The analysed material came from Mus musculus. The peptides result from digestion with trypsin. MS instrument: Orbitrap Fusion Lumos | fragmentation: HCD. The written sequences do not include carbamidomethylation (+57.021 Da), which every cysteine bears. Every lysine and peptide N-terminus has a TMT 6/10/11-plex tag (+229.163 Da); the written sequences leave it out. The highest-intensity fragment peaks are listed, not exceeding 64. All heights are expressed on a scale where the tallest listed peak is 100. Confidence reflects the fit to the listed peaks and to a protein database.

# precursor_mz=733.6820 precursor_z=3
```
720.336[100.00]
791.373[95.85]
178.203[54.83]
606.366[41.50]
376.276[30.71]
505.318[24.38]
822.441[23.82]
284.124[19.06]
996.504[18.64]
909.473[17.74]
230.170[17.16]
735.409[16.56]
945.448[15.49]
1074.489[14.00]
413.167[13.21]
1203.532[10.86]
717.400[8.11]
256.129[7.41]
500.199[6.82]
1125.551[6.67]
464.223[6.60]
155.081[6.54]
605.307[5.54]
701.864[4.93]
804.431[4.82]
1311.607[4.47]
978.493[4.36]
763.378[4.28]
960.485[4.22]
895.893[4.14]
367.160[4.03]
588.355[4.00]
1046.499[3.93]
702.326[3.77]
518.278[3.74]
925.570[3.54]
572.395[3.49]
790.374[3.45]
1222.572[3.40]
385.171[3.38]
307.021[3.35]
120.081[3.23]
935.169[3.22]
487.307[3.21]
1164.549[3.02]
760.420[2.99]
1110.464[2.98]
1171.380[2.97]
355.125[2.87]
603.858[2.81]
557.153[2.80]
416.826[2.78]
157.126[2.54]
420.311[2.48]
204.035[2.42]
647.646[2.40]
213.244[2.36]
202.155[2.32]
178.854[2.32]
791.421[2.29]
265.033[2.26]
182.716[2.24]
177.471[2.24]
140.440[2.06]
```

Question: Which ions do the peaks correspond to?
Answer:
- y(1), 376.276
- y(2), 505.318
- y(3), 606.366
- y(4), 735.409
- y(5), 822.441
- y(6), 909.473
- y(7), 996.504
- y(8), 1125.551
- y(10), 1311.607
- b(3), 518.278
- b(4), 605.307
- b(5), 720.336
- b(6), 791.373
- b(8), 945.448
- b(9), 1074.489
- b(10), 1203.532
- y(2)-H2O, 487.307
- y(3)-H2O, 588.355
- y(4)-H2O, 717.400
- y(5)-H2O, 804.431
- y(7)-H2O, 978.493
- b(5)-H2O, 702.326
- a(6), 763.378
- a(9), 1046.499
- PG internal, 155.081
- DAP internal, 284.124
- PGEE internal, 413.167
- PGEES internal, 500.199
- intact tag, 230.170

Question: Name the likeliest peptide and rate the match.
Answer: SNSSDAPGEESSSETEK - confident, 99%

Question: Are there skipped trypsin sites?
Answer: Zero missed sites.

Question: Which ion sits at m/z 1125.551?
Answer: m/z 1125.551 is identified as y(8), representing the last 8 residues (ESSSETEK), charge 1+.